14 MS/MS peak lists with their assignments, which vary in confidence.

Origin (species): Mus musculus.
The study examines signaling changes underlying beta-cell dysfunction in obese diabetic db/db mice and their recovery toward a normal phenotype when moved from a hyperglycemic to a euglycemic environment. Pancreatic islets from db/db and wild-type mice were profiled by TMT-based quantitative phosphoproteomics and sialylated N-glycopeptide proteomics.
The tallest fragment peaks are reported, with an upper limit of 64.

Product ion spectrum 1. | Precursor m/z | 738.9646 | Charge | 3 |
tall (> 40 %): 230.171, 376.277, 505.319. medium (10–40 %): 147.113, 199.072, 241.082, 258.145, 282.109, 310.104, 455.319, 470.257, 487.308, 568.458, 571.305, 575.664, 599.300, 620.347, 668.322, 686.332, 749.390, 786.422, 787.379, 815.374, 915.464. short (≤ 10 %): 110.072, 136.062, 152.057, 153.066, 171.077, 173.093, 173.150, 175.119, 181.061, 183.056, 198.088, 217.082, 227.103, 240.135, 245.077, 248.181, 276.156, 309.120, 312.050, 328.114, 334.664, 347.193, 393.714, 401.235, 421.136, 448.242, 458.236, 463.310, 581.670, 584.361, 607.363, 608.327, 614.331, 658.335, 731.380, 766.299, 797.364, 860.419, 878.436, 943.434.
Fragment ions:
376.277	y1 +K[TMT6plex]
505.319	y2 +E
620.347	y3 +D
749.390	y4 +E
878.436	y5 +E
401.235	b3 +[TMT6plex]-GGG
487.308	y2-H2O
731.380	y4-H2O
860.419	y5-H2O
470.257	b4-H3PO4
599.300	b5-H3PO4
686.332	b6-H3PO4
766.299	b6-H2O
815.374	b7-H3PO4
943.434	b8-H3PO4
230.171	whole tag
Top candidate: [TMT6plex]-GGGS[Phospho]ESEQS[Phospho]EEEDEK[TMT6plex] - 95%
Modified residues: a TMT 6/10/11-plex tag on the N-terminus, phosphorylation on S4, phosphorylation on S9 and a TMT 6/10/11-plex tag on K15 | Calculated monoisotopic mass: 2213.8656 Da | Intensity explained: 48% | Bond coverage: 6 of 14 | Source protein: AP-3 complex subunit beta-2 (Ap3b2, Q9JME5) | Order taken from the database: G1-G3, S4-E10

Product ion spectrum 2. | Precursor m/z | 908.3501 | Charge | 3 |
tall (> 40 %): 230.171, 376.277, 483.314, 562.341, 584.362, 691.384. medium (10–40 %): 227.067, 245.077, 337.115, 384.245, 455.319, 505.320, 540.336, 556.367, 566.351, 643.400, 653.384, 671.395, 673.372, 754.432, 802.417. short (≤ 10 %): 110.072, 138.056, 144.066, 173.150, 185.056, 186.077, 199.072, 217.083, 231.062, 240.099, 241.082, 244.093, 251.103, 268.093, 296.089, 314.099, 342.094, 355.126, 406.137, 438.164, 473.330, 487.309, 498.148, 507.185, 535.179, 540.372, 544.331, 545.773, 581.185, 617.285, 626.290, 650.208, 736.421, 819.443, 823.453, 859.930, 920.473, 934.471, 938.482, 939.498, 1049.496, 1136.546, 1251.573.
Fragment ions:
376.277	y1 +K[TMT6plex]
505.320	y2 +E
562.341	y3 +G
691.384	y4 +E
819.443	y5 +Q
934.471	y6 +D
1049.496	y7 +D
384.245	b2 +[TMT6plex]-PG
483.314	b3 +V
584.362	b4 +T
671.395	b5 +S
487.309	y2-H2O
544.331	y3-H2O
673.372	y4-H2O
802.417	y5-NH3
566.351	b4-H2O
653.384	b5-H2O
754.432	b6-H3PO4
455.319	a3
556.367	a4
643.400	a5
217.083	ED-CO internal
227.067	ED-H2O internal
231.062	DD internal
244.093	DQ internal
245.077	ED internal
230.171	whole tag
Top candidate: [TMT6plex]-PGVTST[Phospho]S[Phospho]DS[Phospho]EDEDDQEGEK[TMT6plex] - 90%; alternatively [TMT6plex]-PGVTS[Phospho]TS[Phospho]DS[Phospho]EDEDDQEGEK[TMT6plex] - 5%
Modified residues: a TMT 6/10/11-plex tag on the N-terminus, phosphorylation on T6, phosphorylation on S7, phosphorylation on S9 and a TMT 6/10/11-plex tag on K19 | Calculated monoisotopic mass: 2722.0227 Da | Intensity explained: 75% | Bond coverage: 11 of 18 | Source protein: PC4 and SFRS1-interacting protein (Psip1, Q99JF8) | Order taken from the database: P1-G2, T6-E12

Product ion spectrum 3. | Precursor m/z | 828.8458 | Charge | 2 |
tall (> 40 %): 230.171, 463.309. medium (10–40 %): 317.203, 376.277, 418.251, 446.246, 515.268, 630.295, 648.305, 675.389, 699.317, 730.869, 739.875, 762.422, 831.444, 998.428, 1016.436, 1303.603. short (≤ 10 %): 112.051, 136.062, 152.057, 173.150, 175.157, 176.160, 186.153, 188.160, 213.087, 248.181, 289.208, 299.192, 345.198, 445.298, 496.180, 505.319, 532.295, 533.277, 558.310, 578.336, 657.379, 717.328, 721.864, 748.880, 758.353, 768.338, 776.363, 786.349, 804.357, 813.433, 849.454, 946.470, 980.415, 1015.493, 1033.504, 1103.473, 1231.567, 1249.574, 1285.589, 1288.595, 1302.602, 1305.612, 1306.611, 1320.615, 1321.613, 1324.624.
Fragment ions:
376.277	y1 +K[TMT6plex]
463.309	y2 +S
578.336	y3 +D
675.389	y4 +P
317.203	b1 +[TMT6plex]-S
446.246	b2 +E
445.298	y2-H2O
657.379	y4-H2O
831.444	y6-H3PO4
946.470	y7-H3PO4
515.268	b3-H3PO4
630.295	b4-H3PO4
717.328	b5-H3PO4
289.208	a1
418.251	a2
230.171	whole tag
Top candidate: [TMT6plex]-SES[Phospho]DSS[Phospho]PDSK[TMT6plex] - 65%; alternatively [TMT6plex]-SESDS[Phospho]S[Phospho]PDSK[TMT6plex] - 20%; alternatively [TMT6plex]-SES[Phospho]DS[Phospho]SPDSK[TMT6plex] - 15%
Source protein: Serine/arginine repetitive matrix protein 2 (Srrm2, Q8BTI8)

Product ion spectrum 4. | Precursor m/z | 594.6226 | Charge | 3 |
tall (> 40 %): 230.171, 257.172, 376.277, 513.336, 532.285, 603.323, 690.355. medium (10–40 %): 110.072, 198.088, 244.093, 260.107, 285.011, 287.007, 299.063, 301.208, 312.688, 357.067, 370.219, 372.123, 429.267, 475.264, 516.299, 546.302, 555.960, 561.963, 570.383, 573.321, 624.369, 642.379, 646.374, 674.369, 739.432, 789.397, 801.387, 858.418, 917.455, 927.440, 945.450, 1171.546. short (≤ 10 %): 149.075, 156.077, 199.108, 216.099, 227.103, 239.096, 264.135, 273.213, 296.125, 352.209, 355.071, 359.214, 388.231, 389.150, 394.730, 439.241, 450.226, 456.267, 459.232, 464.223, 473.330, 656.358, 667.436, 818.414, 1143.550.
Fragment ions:
376.277	y1 +K[TMT6plex]
513.336	y2 +H
257.172	y2^2
642.379	y3 +E
739.432	y4 +P
370.219	y4^2
301.208	b1 +[TMT6plex]-A
429.267	b2 +Q
516.299	b3 +S
573.321	b4 +G
674.369	b5 +T
789.397	b6 +D
624.369	y3-H2O
312.688	y3-H2O^2
656.358	b5-H2O
858.418	b7-H2O
945.450	b8-H3PO4
1171.546	b10-H3PO4
273.213	a1
646.374	a5
561.963	p-H3PO4^3
198.088	QS-H2O internal
199.108	PE-CO internal
216.099	QS internal
227.103	PE internal
110.072	Imm-H
230.171	whole tag
Top candidate: [TMT6plex]-AQSGTDSS[Phospho]PEHK[TMT6plex] - 50%; alternatively [TMT6plex]-AQSGTDS[Phospho]SPEHK[TMT6plex] - 45%
Source protein: Serine/arginine repetitive matrix protein 2 (Srrm2, Q8BTI8)

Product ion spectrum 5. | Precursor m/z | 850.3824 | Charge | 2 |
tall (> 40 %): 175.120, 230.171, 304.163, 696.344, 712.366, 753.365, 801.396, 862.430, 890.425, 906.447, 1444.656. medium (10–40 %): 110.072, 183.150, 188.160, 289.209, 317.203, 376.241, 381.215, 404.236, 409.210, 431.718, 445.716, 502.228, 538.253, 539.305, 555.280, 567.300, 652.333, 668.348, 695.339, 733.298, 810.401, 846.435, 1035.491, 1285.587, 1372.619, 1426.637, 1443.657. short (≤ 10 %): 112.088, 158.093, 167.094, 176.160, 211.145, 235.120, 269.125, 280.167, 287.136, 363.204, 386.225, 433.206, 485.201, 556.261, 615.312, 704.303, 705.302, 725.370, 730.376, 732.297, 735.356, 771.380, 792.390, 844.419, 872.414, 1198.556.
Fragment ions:
175.120	y1 +R
304.163	y2 +E
433.206	y3 +E
317.203	b1 +[TMT6plex]-S
404.236	b2 +S
567.300	b3 +Y
696.344	b4 +E
753.365	b5 +G
890.425	b6 +H
445.716	b6^2
158.093	y1-NH3
287.136	y2-NH3
502.228	y4-H3PO4
615.312	y5-H3PO4
712.366	y6-H3PO4
906.447	y8-H3PO4
1035.491	y9-H3PO4
1198.556	y10-H3PO4
1285.587	y11-H3PO4
386.225	b2-H2O
735.356	b5-H2O
872.414	b6-H2O
289.209	a1
376.241	a2
539.305	a3
668.348	a4
725.370	a5
862.430	a6
801.396	p-H3PO4^2
183.150	PL-CO internal
211.145	PL internal
235.120	HP internal
110.072	Imm-H
112.088	Imm-R-NH3
230.171	whole tag
Top candidate: [TMT6plex]-SSYEGHPLS[Phospho]EER - 99%
Modified residues: a TMT 6/10/11-plex tag on the N-terminus and phosphorylation on S9 | Calculated monoisotopic mass: 1698.7453 Da | Intensity explained: 73% | Bond coverage: 9 of 11 | Source protein: Secretogranin-1 (Chgb, P16014) | Order taken from the database: P7-S9

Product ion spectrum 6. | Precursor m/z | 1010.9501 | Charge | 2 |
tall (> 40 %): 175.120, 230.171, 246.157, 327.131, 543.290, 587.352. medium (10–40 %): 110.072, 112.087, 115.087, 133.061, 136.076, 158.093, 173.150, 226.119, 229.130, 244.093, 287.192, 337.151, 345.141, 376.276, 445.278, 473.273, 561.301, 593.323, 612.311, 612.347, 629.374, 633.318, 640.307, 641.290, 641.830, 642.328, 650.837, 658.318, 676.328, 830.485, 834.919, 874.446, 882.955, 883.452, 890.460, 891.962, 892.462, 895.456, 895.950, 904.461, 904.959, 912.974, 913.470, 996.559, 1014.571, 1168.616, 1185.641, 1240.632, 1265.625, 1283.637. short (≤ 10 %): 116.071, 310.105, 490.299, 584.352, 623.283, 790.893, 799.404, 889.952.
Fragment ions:
175.120	y1 +R
246.157	y2 +A
287.192	b1 +[TMT6plex]-G
473.273	b2 +W
629.374	b3 +R
158.093	y1-NH3
229.130	y2-NH3
543.290	y5-H3PO4
658.318	y6-H3PO4
612.347	b3-NH3
641.830	b9-H3PO4^2
445.278	a2
112.087	Imm-R-NH3
230.171	whole tag
642.328	b9-H3PO4^2+i
Top candidate: [TMT6plex]-GWRPS[Phospho]SREDS[Phospho]VEAR - 40%; alternatively [TMT6plex]-GWRPSS[Phospho]REDS[Phospho]VEAR - 35%; alternatively [TMT6plex]-GWRPS[Phospho]S[Phospho]REDSVEAR - 20%
Source protein: Chromogranin-A (Chga, P26339)

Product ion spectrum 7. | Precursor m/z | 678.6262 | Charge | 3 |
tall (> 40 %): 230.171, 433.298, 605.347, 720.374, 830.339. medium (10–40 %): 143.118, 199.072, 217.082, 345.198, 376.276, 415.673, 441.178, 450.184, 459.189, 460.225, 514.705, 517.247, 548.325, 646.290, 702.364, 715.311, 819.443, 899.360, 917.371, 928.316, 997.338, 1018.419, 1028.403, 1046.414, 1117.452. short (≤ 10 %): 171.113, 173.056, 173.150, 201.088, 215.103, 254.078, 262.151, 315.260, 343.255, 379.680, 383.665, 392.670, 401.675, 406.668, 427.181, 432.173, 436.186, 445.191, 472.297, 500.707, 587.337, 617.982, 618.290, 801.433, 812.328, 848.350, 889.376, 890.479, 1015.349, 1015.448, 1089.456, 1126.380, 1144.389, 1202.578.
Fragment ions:
376.276	y1 +K[TMT6plex]
433.298	y2 +G
548.325	y3 +D
605.347	y4 +G
720.374	y5 +D
819.443	y6 +V
890.479	y7 +A
345.198	b1 +[TMT6plex]-D
460.225	b2 +D
517.247	b3 +G
646.290	b4 +Q[Deamidated]
928.316	b6 +S[Phospho]D
1015.349	b7 +S
1144.389	b8 +Q[Deamidated]
587.337	y4-H2O
702.364	y5-H2O
801.433	y6-H2O
715.311	b5-H3PO4
830.339	b6-H3PO4
917.371	b7-H3PO4
997.338	b7-H2O
1046.414	b8-H3PO4
1126.380	b8-H2O
1117.452	b9-H3PO4
618.290	a4
143.118	AV-CO internal
171.113	AV internal
173.056	DG internal
199.072	SQ[Deamidated]-H2O internal
201.088	Q[Deamidated]A internal
215.103	VD internal
217.082	SQ[Deamidated] internal
230.171	whole tag
Top candidate: [TMT6plex]-DDGQ[Deamidated]S[Phospho]DSQ[Deamidated]AVDGDGK[TMT6plex] - 98%
Modified residues: a TMT 6/10/11-plex tag on the N-terminus, deamidation on Q4, phosphorylation on S5, deamidation on Q8 and a TMT 6/10/11-plex tag on K15 | Calculated monoisotopic mass: 2032.8516 Da | Intensity explained: 72% | Bond coverage: 13 of 14 | Source protein: Chromogranin-A (Chga, P26339) | Order taken from the database: S5-D6

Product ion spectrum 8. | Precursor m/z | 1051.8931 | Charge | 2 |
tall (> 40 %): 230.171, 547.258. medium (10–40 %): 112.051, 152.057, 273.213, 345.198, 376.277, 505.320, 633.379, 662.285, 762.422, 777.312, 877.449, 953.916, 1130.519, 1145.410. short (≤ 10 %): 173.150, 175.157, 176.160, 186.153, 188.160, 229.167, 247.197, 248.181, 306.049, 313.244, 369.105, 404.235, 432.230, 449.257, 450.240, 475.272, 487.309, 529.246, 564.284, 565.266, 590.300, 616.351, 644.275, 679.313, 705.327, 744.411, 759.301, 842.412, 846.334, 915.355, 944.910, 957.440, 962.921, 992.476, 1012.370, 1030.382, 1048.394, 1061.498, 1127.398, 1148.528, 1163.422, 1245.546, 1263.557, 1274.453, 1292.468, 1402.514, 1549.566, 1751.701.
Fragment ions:
376.277	y1 +K[TMT6plex]
505.320	y2 +E
633.379	y3 +Q
762.422	y4 +E
877.449	y5 +D
992.476	y6 +D
345.198	b1 +[TMT6plex]-D
432.230	b2 +S
547.258	b3 +D
662.285	b4 +D
777.312	b5 +D
487.309	y2-H2O
616.351	y3-NH3
744.411	y4-H2O
1061.498	y7-H3PO4
529.246	b3-H2O
644.275	b4-H2O
759.301	b5-H2O
846.334	b6-H3PO4
404.235	a2
230.171	whole tag
Top candidate: [TMT6plex]-DSDDDS[Phospho]S[Phospho]DDEQEK[TMT6plex] - 99%
Modified residues: a TMT 6/10/11-plex tag on the N-terminus, phosphorylation on S6, phosphorylation on S7 and a TMT 6/10/11-plex tag on K13 | Calculated monoisotopic mass: 2101.7656 Da | Intensity explained: 62% | Bond coverage: 11 of 12 | Source protein: Splicing factor 3B subunit 2 (Sf3b2, Q3UJB0) | Order taken from the database: none

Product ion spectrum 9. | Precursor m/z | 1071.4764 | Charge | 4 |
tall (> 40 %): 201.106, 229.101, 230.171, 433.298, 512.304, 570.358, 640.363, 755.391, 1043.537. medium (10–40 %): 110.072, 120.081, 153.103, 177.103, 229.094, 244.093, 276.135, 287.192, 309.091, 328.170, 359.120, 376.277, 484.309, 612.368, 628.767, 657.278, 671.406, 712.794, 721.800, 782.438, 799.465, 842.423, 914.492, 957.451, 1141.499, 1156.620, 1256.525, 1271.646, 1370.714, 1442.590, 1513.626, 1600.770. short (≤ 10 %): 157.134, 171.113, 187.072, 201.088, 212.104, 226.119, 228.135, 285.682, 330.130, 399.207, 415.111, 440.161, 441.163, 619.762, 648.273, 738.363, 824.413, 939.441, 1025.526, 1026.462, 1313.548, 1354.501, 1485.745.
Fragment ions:
376.277	y1 +K[TMT6plex]
433.298	y2 +G
570.358	y3 +H
285.682	y3^2
671.406	y4 +T
799.465	y5 +Q
914.492	y6 +D
1043.537	y7 +E
1156.620	y8 +I
1271.646	y9 +D
1370.714	y10 +V
1485.745	y11 +D
1600.770	y12 +D
287.192	b1 +[TMT6plex]-G
512.304	b3 +PQ
640.363	b4 +Q
755.391	b5 +D
842.423	b6 +S
957.451	b7 +D
1354.501	b10 +S[Phospho]DD
782.438	y5-NH3
1025.526	y7-H2O
738.363	b5-NH3
824.413	b6-H2O
939.441	b7-H2O
1026.462	b8-H3PO4
1141.499	b9-H3PO4
1256.525	b10-H3PO4
1313.548	b11-H3PO4
1442.590	b12-H3PO4
1513.626	b13-H3PO4
484.309	a3
612.368	a4
171.113	LG internal
187.072	GE internal
201.088	EA internal
201.106	PM-CO internal
212.104	NP internal
226.119	PQ internal
228.135	LGG internal
229.094	GGN internal
229.101	PM internal
244.093	QD internal
276.135	FQ internal
328.170	PMV internal
330.130	DDV internal
359.120	QDD internal
399.207	PMVA internal
110.072	Imm-H
120.081	Imm-F
230.171	whole tag
Top candidate: [TMT6plex]-GPQQDSDS[Phospho]DDGEALGGNPMVAGFQDDVDIEDQTHGK[TMT6plex] - 98%
Modified residues: a TMT 6/10/11-plex tag on the N-terminus, phosphorylation on S8 and a TMT 6/10/11-plex tag on K36 | Calculated monoisotopic mass: 4281.8687 Da | Intensity explained: 89% | Bond coverage: 19 of 35 | Source protein: Rab-like protein 6 (Rabl6, Q5U3K5) | Order taken from the database: P2-Q3, S8-D10, G11-Q24

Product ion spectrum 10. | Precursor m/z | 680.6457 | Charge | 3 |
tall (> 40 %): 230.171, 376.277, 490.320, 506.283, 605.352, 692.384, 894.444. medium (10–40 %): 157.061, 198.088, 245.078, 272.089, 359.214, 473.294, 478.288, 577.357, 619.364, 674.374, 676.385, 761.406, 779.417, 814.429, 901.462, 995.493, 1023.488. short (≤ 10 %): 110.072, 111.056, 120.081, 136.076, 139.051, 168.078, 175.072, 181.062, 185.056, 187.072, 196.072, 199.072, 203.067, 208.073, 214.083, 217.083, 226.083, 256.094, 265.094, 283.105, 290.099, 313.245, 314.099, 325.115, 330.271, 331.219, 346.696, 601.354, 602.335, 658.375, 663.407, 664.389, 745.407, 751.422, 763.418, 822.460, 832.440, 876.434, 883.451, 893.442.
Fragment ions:
376.277	y1 +K[TMT6plex]
490.320	y2 +N
619.364	y3 +E
676.385	y4 +G
763.418	y5 +S
359.214	b1 +[TMT6plex]-E
506.283	b2 +F
605.352	b3 +V
692.384	b4 +S
779.417	b5 +S
894.444	b6 +D
1023.488	b7 +E
473.294	y2-NH3
601.354	y3-H2O
602.335	y3-NH3
658.375	y4-H2O
745.407	y5-H2O
832.440	y6-H3PO4
674.374	b4-H2O
761.406	b5-H2O
876.434	b6-H2O
331.219	a1
478.288	a2
577.357	a3
664.389	a4
751.422	a5
995.493	a7
157.061	SS-H2O internal
175.072	SS internal
185.056	SD-H2O internal
187.072	GE internal
199.072	ES-H2O internal
203.067	SD internal
217.083	ES internal
245.078	DE internal
272.089	SSD-H2O internal
290.099	SSD internal
120.081	Imm-F
230.171	whole tag
Top candidate: [TMT6plex]-EFVSSDESS[Phospho]SGENK[TMT6plex] - 65%; alternatively [TMT6plex]-EFVSSDES[Phospho]SSGENK[TMT6plex] - 20%; alternatively [TMT6plex]-EFVSSDESSS[Phospho]GENK[TMT6plex] - 10%
Source protein: FACT complex subunit SSRP1 (Ssrp1, Q08943)

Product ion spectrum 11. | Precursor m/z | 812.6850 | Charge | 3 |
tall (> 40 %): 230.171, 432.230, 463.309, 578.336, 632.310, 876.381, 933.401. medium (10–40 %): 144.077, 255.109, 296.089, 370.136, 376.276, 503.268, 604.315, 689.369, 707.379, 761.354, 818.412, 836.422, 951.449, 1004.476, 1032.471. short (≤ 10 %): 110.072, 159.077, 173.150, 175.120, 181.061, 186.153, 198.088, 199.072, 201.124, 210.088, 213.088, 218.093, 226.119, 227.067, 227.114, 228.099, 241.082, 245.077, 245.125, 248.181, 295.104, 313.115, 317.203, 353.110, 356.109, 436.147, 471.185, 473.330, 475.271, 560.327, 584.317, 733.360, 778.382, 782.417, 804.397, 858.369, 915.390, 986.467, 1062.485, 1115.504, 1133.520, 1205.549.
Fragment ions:
376.276	y1 +K[TMT6plex]
463.309	y2 +S
578.336	y3 +D
707.379	y4 +E
836.422	y5 +E
951.449	y6 +D
317.203	b1 +[TMT6plex]-S
432.230	b2 +D
503.268	b3 +A
632.310	b4 +E
761.354	b5 +E
876.381	b6 +D
933.401	b7 +G
1032.471	b8 +V
1133.520	b9 +T
560.327	y3-H2O
689.369	y4-H2O
818.412	y5-H2O
1062.485	y7-NH3
1205.549	y9-H3PO4
858.369	b6-H2O
915.390	b7-H2O
1115.504	b9-H2O
475.271	a3
604.315	a4
733.360	a5
1004.476	a8
159.077	TG internal
201.124	VT internal
227.067	ED-H2O internal
245.077	ED internal
230.171	whole tag
Top candidate: [TMT6plex]-SDAEEDGVTGS[Phospho]QDEEDSK[TMT6plex] - 95%; alternatively [TMT6plex]-SDAEEDGVT[Phospho]GSQDEEDSK[TMT6plex] - 5%
Modified residues: a TMT 6/10/11-plex tag on the N-terminus, phosphorylation on S11 and a TMT 6/10/11-plex tag on K18 | Calculated monoisotopic mass: 2435.0267 Da | Intensity explained: 79% | Bond coverage: 15 of 17 | Source protein: Calnexin (Canx, P35564) | Order taken from the database: G10-Q12

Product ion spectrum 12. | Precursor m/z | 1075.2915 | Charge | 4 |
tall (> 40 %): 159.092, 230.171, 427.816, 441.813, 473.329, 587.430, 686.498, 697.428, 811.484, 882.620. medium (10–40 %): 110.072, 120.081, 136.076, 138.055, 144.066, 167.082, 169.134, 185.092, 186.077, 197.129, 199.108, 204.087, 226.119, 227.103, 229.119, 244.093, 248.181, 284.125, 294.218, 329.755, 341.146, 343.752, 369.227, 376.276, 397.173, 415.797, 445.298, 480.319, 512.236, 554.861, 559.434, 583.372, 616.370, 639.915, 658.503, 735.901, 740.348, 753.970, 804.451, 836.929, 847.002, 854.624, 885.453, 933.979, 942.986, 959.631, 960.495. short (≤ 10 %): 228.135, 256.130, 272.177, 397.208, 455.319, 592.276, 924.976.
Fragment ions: no assignments
Top candidate: no peptide assigned

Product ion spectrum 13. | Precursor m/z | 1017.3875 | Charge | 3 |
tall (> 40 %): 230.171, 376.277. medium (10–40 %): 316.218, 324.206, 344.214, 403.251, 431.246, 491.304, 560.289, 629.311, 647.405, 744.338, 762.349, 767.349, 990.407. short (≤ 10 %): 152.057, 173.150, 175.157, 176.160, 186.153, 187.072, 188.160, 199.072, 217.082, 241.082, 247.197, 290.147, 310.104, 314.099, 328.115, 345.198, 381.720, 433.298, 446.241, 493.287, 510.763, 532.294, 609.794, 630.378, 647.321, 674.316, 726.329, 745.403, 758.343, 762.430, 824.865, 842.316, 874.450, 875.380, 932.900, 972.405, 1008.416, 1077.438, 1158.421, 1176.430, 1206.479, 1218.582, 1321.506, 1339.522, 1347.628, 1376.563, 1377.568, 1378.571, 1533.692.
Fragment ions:
376.277	y1 +K[TMT6plex]
491.304	y2 +D
647.405	y3 +R
324.206	y3^2
762.430	y4 +D
381.720	y4^2
446.241	y5^2 +E
510.763	y6^2 +E
344.214	b1 +[TMT6plex]-N
431.246	b2 +S
560.289	b3 +E
842.316	b5 +S[Phospho]D
630.378	y3-NH3
745.403	y4-NH3
874.450	y5-NH3
1218.582	y8-H3PO4
609.794	y8-H3PO4^2
1347.628	y9-H3PO4
674.316	y9-H3PO4^2
1533.692	y11-H3PO4
767.349	y11-H3PO4^2
824.865	y12-H3PO4^2
932.900	y14-H3PO4^2
629.311	b4-H3PO4
744.338	b5-H3PO4
875.380	b6-H3PO4
990.407	b7-H3PO4
1077.438	b8-H3PO4
1206.479	b9-H3PO4
1321.506	b10-H3PO4
316.218	a1
403.251	a2
532.294	a3
187.072	GE internal
199.072	SE-H2O internal
217.082	SE internal
230.171	whole tag
Top candidate: [TMT6plex]-NSES[Phospho]DMDSEDGEES[Phospho]EEEDRDK[TMT6plex] - 60%; alternatively [TMT6plex]-NSESDMDS[Phospho]EDGEES[Phospho]EEEDRDK[TMT6plex] - 40%
Source protein: Myb-binding protein 1A (Mybbp1a, Q7TPV4)

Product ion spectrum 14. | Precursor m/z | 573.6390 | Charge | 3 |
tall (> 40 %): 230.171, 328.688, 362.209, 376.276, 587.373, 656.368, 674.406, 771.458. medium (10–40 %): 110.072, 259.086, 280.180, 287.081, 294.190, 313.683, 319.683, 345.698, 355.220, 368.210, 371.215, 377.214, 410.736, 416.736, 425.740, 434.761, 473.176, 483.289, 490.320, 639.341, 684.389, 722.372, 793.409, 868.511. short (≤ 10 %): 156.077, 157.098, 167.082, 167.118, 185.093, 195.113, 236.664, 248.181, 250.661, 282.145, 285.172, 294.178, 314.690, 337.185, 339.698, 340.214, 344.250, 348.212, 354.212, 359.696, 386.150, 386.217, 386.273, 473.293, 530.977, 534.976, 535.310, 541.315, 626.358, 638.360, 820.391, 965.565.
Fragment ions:
376.276	y1 +K[TMT6plex]
490.320	y2 +N
587.373	y3 +P
294.190	y3^2
674.406	y4 +S
771.458	y5 +P
868.511	y6 +P
434.761	y6^2
965.565	y7 +P
483.289	y7^2
386.273	b1 +[TMT6plex]-R
250.661	b2^2 +N
294.178	b3^2 +S
473.293	y2-NH3
285.172	b3-H2O^2
656.368	b4-H3PO4
328.688	b4-H3PO4^2
377.214	b5-H3PO4^2
425.740	b6-H3PO4^2
157.098	PS-CO internal
167.082	PS-H2O internal
167.118	PP-CO internal
185.093	PS internal
195.113	PP internal
282.145	PPS internal
230.171	whole tag
Top candidate: [TMT6plex]-RNSS[Phospho]PPPSPNK[TMT6plex] - 80%; alternatively [TMT6plex]-RNS[Phospho]SPPPSPNK[TMT6plex] - 20%
Source protein: Plasma membrane calcium-transporting ATPase 1 (Atp2b1, G5E829)